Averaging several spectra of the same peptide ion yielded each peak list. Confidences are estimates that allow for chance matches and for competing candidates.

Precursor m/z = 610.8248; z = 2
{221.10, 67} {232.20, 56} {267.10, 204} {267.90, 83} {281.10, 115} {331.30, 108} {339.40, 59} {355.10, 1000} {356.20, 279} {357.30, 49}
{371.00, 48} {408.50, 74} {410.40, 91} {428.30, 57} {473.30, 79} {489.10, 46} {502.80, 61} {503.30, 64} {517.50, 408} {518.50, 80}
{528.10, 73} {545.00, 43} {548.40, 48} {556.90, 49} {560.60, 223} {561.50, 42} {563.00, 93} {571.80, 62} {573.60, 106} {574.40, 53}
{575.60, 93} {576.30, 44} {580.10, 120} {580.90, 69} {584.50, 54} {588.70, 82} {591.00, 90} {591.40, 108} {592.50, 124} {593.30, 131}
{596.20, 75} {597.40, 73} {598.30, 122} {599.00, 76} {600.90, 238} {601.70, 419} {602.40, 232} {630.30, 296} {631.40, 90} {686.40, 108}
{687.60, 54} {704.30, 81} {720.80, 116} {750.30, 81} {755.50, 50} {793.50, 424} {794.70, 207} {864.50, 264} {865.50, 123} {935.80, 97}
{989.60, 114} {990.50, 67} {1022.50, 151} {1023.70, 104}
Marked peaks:
mz,ion
232.20,y(2) +GR
331.30,y(3) +V
517.50,y(4) +W
630.30,y(5) +L
793.50,y(6) +Y
864.50,y(7) +A
1022.50,y(9) +SA
560.60,y(10) 2+ +P
428.30,b(5)
591.40,b(6) +Y
704.30,b(7) +L
989.60,b(9) +WV
686.40,b(7)-H2O
601.70,p-H2O 2+
518.50,y(4) isotope
631.40,y(5) isotope
687.60,b(7)-H2O isotope
865.50,y(7) isotope
990.50,b(9) isotope
Peptide call: TPSAAYLWVGR, probability 0.99
Modifications: none | Chemical formula: C57H85N15O15 | Source protein: Gelsolin (GSN, O93510) | Position in protein: 594-604 | Order taken from the database: S3-A4, G10-R11

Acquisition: Sample source (organism): Gallus gallus. Precursor fragmentation: CID. The fragment scans are low resolution (about ±0.5 m/z).